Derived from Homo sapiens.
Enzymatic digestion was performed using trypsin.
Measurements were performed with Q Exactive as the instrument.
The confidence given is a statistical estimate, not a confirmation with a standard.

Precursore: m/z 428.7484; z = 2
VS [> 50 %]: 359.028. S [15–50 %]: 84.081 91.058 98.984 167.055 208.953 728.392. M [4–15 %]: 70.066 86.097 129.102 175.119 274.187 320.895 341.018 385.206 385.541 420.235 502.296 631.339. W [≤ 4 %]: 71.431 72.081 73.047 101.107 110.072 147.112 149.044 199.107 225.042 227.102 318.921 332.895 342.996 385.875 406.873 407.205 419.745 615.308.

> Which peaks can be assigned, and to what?
175.119 (y_1 +R) | 274.187 (y_2 +V) | 502.296 (y_4 +VE) | 631.339 (y_5 +E) | 728.392 (y_6 +P) | 101.107 (a_1) | 419.745 (p-H2O²⁺) | 420.235 (p-NH3²⁺) | 70.066 (P immonium) | 72.081 (V immonium) | 84.081 (K-NH3 immonium)

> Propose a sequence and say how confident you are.
#1 KPEVEVR: firm

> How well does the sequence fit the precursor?
Calc. m/z 428.7480, error +1.0 ppm.

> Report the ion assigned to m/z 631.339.
At m/z 631.339 the ion is y_5, which denotes the last 5 residues (EVEVR), charge 1+.

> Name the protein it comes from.
Actin-related protein 2/3 complex subunit 4 (ARPC4, P59998), residues 35 to 41.